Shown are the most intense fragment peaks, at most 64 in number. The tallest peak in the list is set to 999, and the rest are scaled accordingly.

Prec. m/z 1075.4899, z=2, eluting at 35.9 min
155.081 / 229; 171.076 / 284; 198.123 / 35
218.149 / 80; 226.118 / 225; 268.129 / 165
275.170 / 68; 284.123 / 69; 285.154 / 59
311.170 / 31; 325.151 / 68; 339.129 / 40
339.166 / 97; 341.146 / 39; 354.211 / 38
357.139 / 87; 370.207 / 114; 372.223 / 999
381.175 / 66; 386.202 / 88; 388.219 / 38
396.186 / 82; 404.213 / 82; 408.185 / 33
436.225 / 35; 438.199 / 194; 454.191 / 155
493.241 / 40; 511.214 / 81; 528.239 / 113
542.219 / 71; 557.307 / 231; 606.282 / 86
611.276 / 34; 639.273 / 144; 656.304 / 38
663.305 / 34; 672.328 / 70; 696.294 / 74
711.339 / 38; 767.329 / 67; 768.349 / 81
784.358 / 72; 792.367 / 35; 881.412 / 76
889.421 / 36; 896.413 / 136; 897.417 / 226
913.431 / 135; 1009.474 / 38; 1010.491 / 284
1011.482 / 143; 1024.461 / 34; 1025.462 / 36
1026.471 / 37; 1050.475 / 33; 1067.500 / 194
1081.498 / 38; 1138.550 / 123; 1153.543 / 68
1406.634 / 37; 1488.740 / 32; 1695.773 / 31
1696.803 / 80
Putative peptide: GEP(ox)GPP(ox)GP(ox)AGFAGPP(ox)GADGQPGAK 0.75; anything else 0.25
Explained peaks:
155.081 / 229 (int GP); 171.076 / 284 (int P(ox)G); 198.123 / 35 (int QP-28)
218.149 / 80 (y2); 226.118 / 225 (int QP); 268.129 / 165 (int P(ox)GP)
275.170 / 68 (y3); 284.123 / 69 (int P(ox)GP(ox)); 285.154 / 59 (?)
311.170 / 31 (?); 325.151 / 68 (int GPP(ox)G); 339.129 / 40 (b4-18)
339.166 / 97 (int AGPP(ox)); 341.146 / 39 (?); 354.211 / 38 (y4-18)
357.139 / 87 (b4); 370.207 / 114 (?); 372.223 / 999 (y4)
381.175 / 66 (int P(ox)GPP(ox)); 386.202 / 88 (?); 388.219 / 38 (?)
396.186 / 82 (?); 404.213 / 82 (?); 408.185 / 33 (?)
436.225 / 35 (?); 438.199 / 194 (int P(ox)GPP(ox)G); 454.191 / 155 (b5)
493.241 / 40 (?); 511.214 / 81 (int PP(ox)GADG); 528.239 / 113 (?)
542.219 / 71 (int P(ox)GADGQ); 557.307 / 231 (y6); 606.282 / 86 (?)
611.276 / 34 (?); 639.273 / 144 (?); 656.304 / 38 (?)
663.305 / 34 (y15-17(2+)); 672.328 / 70 (y7); 696.294 / 74 (?)
711.339 / 38 (?); 767.329 / 67 (?); 768.349 / 81 (?)
784.358 / 72 (?); 792.367 / 35 (y18(2+)); 881.412 / 76 (?)
889.421 / 36 (?); 896.413 / 136 (y10-17); 897.417 / 226 (y20(2+))
913.431 / 135 (y10); 1009.474 / 38 (?); 1010.491 / 284 (y11)
1011.482 / 143 (?); 1024.461 / 34 (?); 1025.462 / 36 (?)
1026.471 / 37 (?); 1050.475 / 33 (y12-17); 1067.500 / 194 (y12)
1081.498 / 38 (?); 1138.550 / 123 (y13); 1153.543 / 68 (?)
1406.634 / 37 (?); 1488.740 / 32 (?); 1695.773 / 31 (?)
1696.803 / 80 (y19)

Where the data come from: Species of origin: Homo sapiens. Cryo-milled skin was extracted step-wise into a cellular fraction (NaCl/CHAPS), a soluble ECM fraction (chaotrope) and an insoluble ECM fraction (CNBr digest). Each fraction was digested by FASP with trypsin and analysed by nanoLC C18 120-min gradient on an LTQ Orbitrap Velos with top-20 CID. The sample: material: skin, forearm (sun-exposed); extract: insoluble ECM fraction (CNBr digest). Cleaved with trypsin. The instrument used was LTQ Orbitrap Velos.